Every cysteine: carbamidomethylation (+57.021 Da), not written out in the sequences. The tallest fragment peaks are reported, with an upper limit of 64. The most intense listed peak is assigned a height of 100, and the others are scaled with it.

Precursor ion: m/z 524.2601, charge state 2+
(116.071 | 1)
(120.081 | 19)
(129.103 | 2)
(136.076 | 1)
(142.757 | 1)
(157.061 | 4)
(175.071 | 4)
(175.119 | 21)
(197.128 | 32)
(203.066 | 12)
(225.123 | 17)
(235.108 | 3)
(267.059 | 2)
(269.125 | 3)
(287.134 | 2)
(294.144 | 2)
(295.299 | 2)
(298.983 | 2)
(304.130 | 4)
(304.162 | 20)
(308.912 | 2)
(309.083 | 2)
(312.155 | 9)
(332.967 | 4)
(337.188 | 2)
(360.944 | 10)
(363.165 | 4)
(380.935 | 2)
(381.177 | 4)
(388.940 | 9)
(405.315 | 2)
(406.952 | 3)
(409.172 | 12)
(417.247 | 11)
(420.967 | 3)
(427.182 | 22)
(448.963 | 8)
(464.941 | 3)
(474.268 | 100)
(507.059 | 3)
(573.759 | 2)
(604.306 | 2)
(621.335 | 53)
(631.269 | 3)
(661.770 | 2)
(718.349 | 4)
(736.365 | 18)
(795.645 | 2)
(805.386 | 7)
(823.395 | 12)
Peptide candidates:
* [Gln->pyro-Glu]-QLSDFGLER	0.99
Modifications: cyclisation to pyroglutamate on the N-terminus; Formula: C46H70N12O16; Theoretical neutral mass: 1046.5033 Da; Precursor error: +2.3 ppm; Bonds covered: 7 of 8; Organism: Homo sapiens; Observed mass: 1046.506 Da; Residues the ladder does not order: Q1-L2
Assigned peaks:
y1	175.119
y2	304.162
y3	417.247
y4	474.268
y5	621.335
y6	736.365
y7	823.395
b2	225.123
b3	312.155
b4	427.182
b6	631.269
y2-NH3	287.134
y5-NH3	604.306
y6-H2O	718.349
y7-H2O	805.386
b3-H2O	294.144
b4-H2O	409.172
a2	197.128
int SD-CO	175.071
int SD	203.066
imm F	120.081

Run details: Origin (species): Homo sapiens. Fragmentation was carried out by HCD.